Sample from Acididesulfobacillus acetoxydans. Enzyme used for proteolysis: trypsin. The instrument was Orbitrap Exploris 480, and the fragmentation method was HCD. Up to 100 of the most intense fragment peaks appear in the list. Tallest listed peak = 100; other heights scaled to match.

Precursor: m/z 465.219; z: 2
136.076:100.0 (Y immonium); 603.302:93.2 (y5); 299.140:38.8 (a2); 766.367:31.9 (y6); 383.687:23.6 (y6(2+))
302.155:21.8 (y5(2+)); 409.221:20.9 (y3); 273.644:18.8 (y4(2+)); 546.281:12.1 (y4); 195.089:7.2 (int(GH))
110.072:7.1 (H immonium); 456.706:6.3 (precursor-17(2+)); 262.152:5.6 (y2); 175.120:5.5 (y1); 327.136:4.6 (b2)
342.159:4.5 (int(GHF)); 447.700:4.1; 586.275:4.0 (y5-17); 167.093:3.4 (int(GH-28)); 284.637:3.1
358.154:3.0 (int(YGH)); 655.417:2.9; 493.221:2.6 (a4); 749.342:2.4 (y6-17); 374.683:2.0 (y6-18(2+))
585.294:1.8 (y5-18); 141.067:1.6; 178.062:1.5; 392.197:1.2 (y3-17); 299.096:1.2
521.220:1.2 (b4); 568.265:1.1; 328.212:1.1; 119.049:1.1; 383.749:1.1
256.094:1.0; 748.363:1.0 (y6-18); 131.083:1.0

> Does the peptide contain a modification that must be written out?
No reportable modification.

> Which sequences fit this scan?
YYGHFSR, probability 99%

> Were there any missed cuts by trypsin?
Zero missed sites.

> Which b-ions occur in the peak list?
b2 and b4.

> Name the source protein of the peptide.
Hsp20/alpha crystallin family (DEACI_1745, A0A8S0X6J1), residues 94 to 100.